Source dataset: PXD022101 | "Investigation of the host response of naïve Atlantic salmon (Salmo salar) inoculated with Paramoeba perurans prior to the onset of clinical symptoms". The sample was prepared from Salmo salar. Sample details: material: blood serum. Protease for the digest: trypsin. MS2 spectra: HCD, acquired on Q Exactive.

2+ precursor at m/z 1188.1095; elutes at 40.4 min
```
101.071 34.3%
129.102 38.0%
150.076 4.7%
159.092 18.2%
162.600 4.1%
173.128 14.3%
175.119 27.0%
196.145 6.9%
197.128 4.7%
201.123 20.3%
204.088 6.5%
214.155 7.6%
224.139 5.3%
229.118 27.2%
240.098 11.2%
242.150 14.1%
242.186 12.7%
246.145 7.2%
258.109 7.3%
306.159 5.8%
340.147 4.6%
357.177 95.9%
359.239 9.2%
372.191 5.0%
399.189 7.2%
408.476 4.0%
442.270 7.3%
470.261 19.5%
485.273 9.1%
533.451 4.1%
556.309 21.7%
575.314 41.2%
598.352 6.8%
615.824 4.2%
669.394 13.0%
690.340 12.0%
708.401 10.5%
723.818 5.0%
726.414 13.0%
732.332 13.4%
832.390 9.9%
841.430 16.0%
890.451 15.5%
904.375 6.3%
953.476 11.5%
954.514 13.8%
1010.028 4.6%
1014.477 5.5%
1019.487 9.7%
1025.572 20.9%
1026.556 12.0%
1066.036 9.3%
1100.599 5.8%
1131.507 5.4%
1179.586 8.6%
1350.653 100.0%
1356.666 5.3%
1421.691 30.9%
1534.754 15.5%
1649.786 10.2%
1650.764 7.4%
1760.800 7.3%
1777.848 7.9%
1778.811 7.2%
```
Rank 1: VEQLKQDLAPYAESLDSEALR
Estimated confidence: 99%
Precursor mass error: +1.2 ppm | Cleavages seen: 14 of 20 | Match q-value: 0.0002 | Measured neutral mass: 2374.204 Da
Ions assigned:
101.07  imm(Q)
175.12  y1
201.12  a2
214.16  int. QL-CO
229.12  b2
240.10  int. EQ-H2O
242.15  int. QL
242.19  int. LK
258.11  int. EQ
340.15  b3-NH3
357.18  b3
359.24  y3
470.26  b4
485.27  int. LKQD
575.31  y5
598.35  b5
690.34  y6
708.40  b6-H2O
726.41  b6
841.43  b7
890.45  y8
953.48  y17^2+
954.51  b8
1010.03  y18^2+
1019.49  y9
1025.57  b9
1179.59  precursor-NH3^2+
1350.65  y12
1421.69  y13
1534.75  y14
1649.79  y15
1760.80  y16-NH3
1777.85  y16